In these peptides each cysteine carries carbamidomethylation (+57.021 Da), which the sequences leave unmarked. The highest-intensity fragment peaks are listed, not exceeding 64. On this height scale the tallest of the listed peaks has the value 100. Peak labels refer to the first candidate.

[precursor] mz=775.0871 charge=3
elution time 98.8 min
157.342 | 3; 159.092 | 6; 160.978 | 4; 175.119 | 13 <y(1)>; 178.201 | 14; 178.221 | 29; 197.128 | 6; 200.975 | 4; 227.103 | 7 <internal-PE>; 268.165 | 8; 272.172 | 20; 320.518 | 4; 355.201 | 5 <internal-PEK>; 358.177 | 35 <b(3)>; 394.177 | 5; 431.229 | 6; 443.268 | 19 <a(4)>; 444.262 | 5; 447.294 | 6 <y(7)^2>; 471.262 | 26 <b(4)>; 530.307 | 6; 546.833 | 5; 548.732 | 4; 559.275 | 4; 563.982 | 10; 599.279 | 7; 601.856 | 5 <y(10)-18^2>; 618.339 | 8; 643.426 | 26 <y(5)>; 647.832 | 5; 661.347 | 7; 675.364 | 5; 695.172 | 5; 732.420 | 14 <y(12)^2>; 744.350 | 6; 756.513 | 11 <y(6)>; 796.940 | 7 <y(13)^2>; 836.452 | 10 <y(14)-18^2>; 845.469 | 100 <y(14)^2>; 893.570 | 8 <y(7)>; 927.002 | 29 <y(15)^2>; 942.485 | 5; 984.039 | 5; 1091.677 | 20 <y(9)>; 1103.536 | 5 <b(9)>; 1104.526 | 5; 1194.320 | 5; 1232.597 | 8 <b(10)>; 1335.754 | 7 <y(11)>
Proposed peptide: [Gln->pyro-Glu]-QVFLYPEKDEPTHILNIKR - 0.99
Modified residues: cyclisation to pyroglutamate on the N-terminus
Mass error: +1.0 ppm
Backbone bonds with an ion: 12 of 18
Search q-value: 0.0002
Neutral mass: 2322.239 Da
Stretches of unproven order: Q1-F3, P11-T12, L15-K18

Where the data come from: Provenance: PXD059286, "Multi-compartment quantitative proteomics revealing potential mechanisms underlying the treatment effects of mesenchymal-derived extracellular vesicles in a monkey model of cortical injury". Source organism: Macaca mulatta. Sample details: material: depleted plasma; health: cortical injury of primary motor cortex; time: 14 days after injury (before second infusion). Enzymatic digestion was performed using trypsin. The fragmentation method was HCD, and the measurements were made on Orbitrap Fusion Lumos.